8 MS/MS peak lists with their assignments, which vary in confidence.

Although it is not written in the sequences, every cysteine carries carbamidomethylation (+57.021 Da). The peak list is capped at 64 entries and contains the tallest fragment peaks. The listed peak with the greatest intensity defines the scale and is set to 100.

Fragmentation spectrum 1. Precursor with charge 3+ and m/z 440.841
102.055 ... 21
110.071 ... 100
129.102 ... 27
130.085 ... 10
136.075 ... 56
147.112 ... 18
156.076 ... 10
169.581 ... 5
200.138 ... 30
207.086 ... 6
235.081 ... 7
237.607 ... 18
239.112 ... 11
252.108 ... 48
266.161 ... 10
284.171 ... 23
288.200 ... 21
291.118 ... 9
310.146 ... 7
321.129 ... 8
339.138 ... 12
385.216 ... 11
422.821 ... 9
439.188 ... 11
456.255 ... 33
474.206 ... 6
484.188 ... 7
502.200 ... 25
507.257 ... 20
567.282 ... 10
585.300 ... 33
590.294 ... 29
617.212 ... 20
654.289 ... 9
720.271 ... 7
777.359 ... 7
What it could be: no reliable match
Measured neutral mass: 1319.501 Da

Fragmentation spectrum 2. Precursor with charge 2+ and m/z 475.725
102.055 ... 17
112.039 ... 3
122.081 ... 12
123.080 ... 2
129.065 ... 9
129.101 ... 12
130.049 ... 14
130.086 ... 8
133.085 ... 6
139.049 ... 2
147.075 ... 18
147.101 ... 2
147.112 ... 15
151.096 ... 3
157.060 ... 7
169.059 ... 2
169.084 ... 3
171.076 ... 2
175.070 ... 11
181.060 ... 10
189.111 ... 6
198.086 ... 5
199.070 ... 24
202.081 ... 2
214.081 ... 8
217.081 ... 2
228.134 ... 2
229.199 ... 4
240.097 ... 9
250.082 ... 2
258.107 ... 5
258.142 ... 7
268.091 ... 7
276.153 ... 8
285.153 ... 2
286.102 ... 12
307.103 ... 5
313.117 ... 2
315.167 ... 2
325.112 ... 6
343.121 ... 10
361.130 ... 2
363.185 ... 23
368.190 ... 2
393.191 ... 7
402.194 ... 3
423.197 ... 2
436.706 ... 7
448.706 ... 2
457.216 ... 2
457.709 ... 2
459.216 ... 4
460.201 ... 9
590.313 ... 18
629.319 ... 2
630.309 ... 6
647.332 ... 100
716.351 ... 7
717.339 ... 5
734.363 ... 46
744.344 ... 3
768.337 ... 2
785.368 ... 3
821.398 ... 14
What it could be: no peptide assigned
Measured neutral mass: 949.435 Da

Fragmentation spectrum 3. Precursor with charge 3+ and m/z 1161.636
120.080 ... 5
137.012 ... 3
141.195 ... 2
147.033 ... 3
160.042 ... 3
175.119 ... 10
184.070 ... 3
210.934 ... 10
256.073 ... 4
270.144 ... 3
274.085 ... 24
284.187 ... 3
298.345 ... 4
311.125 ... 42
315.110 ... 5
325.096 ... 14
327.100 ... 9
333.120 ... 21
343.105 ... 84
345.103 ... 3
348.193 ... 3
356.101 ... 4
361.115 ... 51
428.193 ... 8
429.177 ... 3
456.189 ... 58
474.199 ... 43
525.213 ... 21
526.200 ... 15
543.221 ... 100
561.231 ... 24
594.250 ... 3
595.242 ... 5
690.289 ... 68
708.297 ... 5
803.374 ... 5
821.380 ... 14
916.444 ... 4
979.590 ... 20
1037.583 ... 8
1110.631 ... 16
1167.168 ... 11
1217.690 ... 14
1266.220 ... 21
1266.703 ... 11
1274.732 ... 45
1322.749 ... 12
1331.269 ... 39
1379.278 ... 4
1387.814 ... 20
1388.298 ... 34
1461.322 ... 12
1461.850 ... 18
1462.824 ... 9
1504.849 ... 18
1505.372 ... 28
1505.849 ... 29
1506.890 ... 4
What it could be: unknown
Measured neutral mass: 3481.886 Da

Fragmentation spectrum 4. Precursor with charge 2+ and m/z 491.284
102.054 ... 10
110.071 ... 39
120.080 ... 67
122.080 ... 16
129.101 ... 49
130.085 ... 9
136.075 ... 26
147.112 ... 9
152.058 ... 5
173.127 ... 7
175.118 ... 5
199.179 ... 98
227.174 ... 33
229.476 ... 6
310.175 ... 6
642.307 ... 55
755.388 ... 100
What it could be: {"LIIGSSTYK": "90%"}
Taxon: Vibrio cholerae | Measured neutral mass: 980.553 Da
Marked peaks:
102.054 ... 10 [?]
110.071 ... 39 [?]
120.080 ... 67 [?]
122.080 ... 16 [?]
129.101 ... 49 [y1-H2O]
130.085 ... 9 [y1-NH3]
136.075 ... 26 [immonium Y]
147.112 ... 9 [y1]
152.058 ... 5 [?]
173.127 ... 7 [?]
175.118 ... 5 [?]
199.179 ... 98 [a2]
227.174 ... 33 [b2]
229.476 ... 6 [?]
310.175 ... 6 [y2]
642.307 ... 55 [y6]
755.388 ... 100 [y7]

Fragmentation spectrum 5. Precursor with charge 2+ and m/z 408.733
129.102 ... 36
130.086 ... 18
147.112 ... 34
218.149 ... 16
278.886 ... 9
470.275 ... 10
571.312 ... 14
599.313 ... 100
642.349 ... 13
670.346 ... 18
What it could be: {"RAELEAK": "60%"}
Measured neutral mass: 815.451 Da
Marked peaks:
129.102 ... 36 [y1-H2O]
130.086 ... 18 [y1-NH3]
147.112 ... 34 [y1]
218.149 ... 16 [y2]
278.886 ... 9 [?]
470.275 ... 10 [b4]
571.312 ... 14 [y5-H2O]
599.313 ... 100 [b5]
642.349 ... 13 [y6-H2O]
670.346 ... 18 [b6]

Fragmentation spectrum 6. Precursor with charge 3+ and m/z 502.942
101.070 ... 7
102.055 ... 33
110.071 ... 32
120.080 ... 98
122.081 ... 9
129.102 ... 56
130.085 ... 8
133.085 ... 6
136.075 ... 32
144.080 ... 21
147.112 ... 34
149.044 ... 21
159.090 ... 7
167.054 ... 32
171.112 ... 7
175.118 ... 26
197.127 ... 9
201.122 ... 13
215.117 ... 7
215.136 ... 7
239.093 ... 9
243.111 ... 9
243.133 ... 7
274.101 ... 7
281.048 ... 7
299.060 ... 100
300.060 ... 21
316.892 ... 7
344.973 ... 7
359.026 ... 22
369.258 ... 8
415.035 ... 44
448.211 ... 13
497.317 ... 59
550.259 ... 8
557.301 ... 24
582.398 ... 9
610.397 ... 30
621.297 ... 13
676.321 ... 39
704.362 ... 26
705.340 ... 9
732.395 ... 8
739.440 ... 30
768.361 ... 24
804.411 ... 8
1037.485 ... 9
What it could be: {"RIVQLEFAEM[Oxidation]VR": "98%"}
Taxon: Vibrio cholerae | Measured neutral mass: 1505.804 Da
Marked peaks:
101.070 ... 7 [immonium Q]
102.055 ... 33 [immonium E]
110.071 ... 32 [?]
120.080 ... 98 [immonium F]
122.081 ... 9 [?]
129.102 ... 56 [?]
130.085 ... 8 [?]
133.085 ... 6 [?]
136.075 ... 32 [?]
144.080 ... 21 [?]
147.112 ... 34 [?]
149.044 ... 21 [?]
159.090 ... 7 [?]
167.054 ... 32 [?]
171.112 ... 7 [?]
175.118 ... 26 [y1]
197.127 ... 9 [?]
201.122 ... 13 [?]
215.117 ... 7 [?]
215.136 ... 7 [?]
239.093 ... 9 [?]
243.111 ... 9 [?]
243.133 ... 7 [?]
274.101 ... 7 [?]
281.048 ... 7 [?]
299.060 ... 100 [?]
300.060 ... 21 [?]
316.892 ... 7 [?]
344.973 ... 7 [?]
359.026 ... 22 [?]
369.258 ... 8 [b3]
415.035 ... 44 [?]
448.211 ... 13 [?]
497.317 ... 59 [b4]
550.259 ... 8 [y4]
557.301 ... 24 [y5-CH4SO]
582.398 ... 9 [?]
610.397 ... 30 [b5]
621.297 ... 13 [y5]
676.321 ... 39 [?]
704.362 ... 26 [y6-CH4SO]
705.340 ... 9 [?]
732.395 ... 8 [?]
739.440 ... 30 [b6]
768.361 ... 24 [y6]
804.411 ... 8 [?]
1037.485 ... 9 [?]

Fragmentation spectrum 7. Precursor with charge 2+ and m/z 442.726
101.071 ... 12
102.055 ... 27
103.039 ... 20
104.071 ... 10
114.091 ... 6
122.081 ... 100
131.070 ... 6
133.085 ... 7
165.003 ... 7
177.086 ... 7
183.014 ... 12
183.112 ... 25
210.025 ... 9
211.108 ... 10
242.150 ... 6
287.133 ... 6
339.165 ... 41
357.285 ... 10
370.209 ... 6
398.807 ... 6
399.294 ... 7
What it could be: not identified
Measured neutral mass: 883.437 Da

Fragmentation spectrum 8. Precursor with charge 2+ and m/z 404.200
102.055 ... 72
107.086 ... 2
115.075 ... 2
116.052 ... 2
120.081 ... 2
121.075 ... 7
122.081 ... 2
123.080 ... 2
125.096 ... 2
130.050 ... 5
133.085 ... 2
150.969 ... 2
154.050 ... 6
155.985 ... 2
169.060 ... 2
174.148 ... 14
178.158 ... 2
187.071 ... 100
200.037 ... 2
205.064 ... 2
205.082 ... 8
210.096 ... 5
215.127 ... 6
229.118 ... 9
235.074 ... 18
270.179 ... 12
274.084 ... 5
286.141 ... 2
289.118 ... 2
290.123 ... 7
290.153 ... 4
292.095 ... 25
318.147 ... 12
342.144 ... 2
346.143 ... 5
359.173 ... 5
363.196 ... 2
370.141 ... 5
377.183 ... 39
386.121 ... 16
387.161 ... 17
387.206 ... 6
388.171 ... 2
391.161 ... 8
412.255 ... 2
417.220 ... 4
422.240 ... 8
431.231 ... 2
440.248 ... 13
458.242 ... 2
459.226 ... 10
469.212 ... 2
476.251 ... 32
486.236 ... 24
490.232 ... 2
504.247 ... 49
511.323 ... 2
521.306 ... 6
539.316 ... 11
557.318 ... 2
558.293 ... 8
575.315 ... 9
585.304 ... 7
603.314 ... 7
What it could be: {"SM[Oxidation]GLVVEG": "45%"}
Measured neutral mass: 806.385 Da
Marked peaks:
102.055 ... 72 [immonium E]
107.086 ... 2 [?]
115.075 ... 2 [?]
116.052 ... 2 [?]
120.081 ... 2 [?]
121.075 ... 7 [?]
122.081 ... 2 [?]
123.080 ... 2 [?]
125.096 ... 2 [?]
130.050 ... 5 [?]
133.085 ... 2 [?]
150.969 ... 2 [?]
154.050 ... 6 [?]
155.985 ... 2 [?]
169.060 ... 2 [?]
174.148 ... 14 [?]
178.158 ... 2 [?]
187.071 ... 100 [y2-H2O]
200.037 ... 2 [?]
205.064 ... 2 [?]
205.082 ... 8 [y2]
210.096 ... 5 [?]
215.127 ... 6 [?]
229.118 ... 9 [?]
235.074 ... 18 [b2]
270.179 ... 12 [int(GLV)]
274.084 ... 5 [b3-H2O]
286.141 ... 2 [y3-H2O]
289.118 ... 2 [?]
290.123 ... 7 [?]
290.153 ... 4 [?]
292.095 ... 25 [b3]
318.147 ... 12 [int(M[Oxidation]GL)]
342.144 ... 2 [?]
346.143 ... 5 [?]
359.173 ... 5 [?]
363.196 ... 2 [?]
370.141 ... 5 [?]
377.183 ... 39 [?]
386.121 ... 16 [?]
387.161 ... 17 [?]
387.206 ... 6 [?]
388.171 ... 2 [?]
391.161 ... 8 [?]
412.255 ... 2 [?]
417.220 ... 4 [?]
422.240 ... 8 [?]
431.231 ... 2 [?]
440.248 ... 13 [b5-CH4SO]
458.242 ... 2 [?]
459.226 ... 10 [?]
469.212 ... 2 [?]
476.251 ... 32 [a5]
486.236 ... 24 [b5-H2O]
490.232 ... 2 [?]
504.247 ... 49 [b5]
511.323 ... 2 [?]
521.306 ... 6 [?]
539.316 ... 11 [b6-CH4SO]
557.318 ... 2 [?]
558.293 ... 8 [?]
575.315 ... 9 [?]
585.304 ... 7 [b6-H2O]
603.314 ... 7 [b6]

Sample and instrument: This sample is of Vibrio cholerae O1 biovar El Tor str. N16961 origin. Recorded for this sample: material: cell lysate immunoprecipitate; genotype: wild type with empty vector control; treatment: anti-FLAG pull-down; medium: LB; time: mid-log phase. Enzymatic digestion was performed using trypsin. Recorded with HCD fragmentation (instrument: Q Exactive Plus).